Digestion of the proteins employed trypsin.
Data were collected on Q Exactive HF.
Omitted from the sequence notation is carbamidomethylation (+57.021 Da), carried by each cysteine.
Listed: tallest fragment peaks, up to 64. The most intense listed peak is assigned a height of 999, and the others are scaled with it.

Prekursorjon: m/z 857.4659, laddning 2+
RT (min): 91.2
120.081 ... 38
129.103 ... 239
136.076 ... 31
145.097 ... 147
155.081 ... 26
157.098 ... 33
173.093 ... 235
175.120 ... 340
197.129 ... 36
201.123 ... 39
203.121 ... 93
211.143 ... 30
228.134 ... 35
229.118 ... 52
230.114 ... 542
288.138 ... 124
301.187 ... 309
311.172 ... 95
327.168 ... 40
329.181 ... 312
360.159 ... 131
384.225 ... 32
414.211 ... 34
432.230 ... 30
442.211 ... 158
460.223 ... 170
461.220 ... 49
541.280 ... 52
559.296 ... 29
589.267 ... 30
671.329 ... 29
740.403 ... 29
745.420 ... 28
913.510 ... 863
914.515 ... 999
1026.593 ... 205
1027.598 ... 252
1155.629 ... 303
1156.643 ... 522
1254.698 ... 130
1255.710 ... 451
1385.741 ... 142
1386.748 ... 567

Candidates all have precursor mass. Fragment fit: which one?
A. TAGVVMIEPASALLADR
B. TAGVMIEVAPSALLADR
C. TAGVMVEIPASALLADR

Candidate C.

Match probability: 99%
Ions assigned: 129.103 int. GV-CO, 145.097 a2, 155.081 b2-H2O, 157.098 int. GV, 173.093 b2, 175.120 y1, 201.123 int. VE-CO, 211.143 int. IP, 228.134 int. AGV, 229.118 int. VE, 230.114 b3, 288.138 int. GVM, 301.187 a4, 311.172 b4-H2O, 327.168 int. PASA, 329.181 b4, 360.159 int. MVE, 432.230 a5, 442.211 b5-H2O, 460.223 b5, 541.280 b6-H2O, 559.296 b6, 745.420 y7, 913.510 y9, 914.515 y9 isotope, 1026.593 y10, 1027.598 y10 isotope, 1155.629 y11, 1254.698 y12, 1385.741 y13